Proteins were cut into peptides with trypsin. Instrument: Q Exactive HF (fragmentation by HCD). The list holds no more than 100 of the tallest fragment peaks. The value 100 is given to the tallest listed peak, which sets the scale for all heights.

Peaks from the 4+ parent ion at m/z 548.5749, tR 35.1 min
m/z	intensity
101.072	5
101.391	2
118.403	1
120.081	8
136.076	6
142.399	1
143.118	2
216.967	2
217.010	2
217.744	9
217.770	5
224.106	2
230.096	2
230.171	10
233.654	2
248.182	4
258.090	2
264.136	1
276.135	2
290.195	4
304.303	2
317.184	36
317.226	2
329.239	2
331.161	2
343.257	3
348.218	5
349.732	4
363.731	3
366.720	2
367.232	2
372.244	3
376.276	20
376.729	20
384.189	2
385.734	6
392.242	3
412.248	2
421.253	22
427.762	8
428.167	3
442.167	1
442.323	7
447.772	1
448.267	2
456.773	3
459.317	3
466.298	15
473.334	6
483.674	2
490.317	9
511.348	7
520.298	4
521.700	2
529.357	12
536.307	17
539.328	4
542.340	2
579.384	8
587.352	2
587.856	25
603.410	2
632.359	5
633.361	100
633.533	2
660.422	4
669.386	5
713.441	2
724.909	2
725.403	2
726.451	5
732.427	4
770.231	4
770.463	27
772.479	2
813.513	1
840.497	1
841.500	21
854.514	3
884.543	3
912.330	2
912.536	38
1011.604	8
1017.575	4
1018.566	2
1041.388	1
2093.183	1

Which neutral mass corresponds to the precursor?
It is 2190.270 Da, since (m/z − 1.00728) × 4 gives that value.

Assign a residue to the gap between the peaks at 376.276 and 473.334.
Measured gap 97.058 versus residue mass 97.053: a match to proline (P).

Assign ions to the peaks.
587.856 (y6^2), 376.276 (y1), 466.298 (b2), 230.171 (tag ion), 120.081 (imm. F), 427.762 (b5^2), 579.384 (b3), 473.334 (y2), 136.076 (imm. Y), 669.386 (y7^2), 726.451 (b4), 101.072 (imm. Q), 290.195 (b3^2), 539.328 (y5^2), 1017.575 (b6), 459.317 (y4^2), 392.242 (y6^3), 363.731 (b4^2), 854.514 (b5), 329.239 (b1), 724.909 (y8-NH3^2), 233.654 (b2^2)

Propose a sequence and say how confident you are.
[TMT6plex]-VHLFQYPC[Carbamidomethyl]SK[TMT6plex]PK[TMT6plex]
Probability correct: 0.99

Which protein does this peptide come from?
Echinoderm microtubule-associated protein-like 4 (Eml4, A0A0G2K2Z0), residues 824 to 835.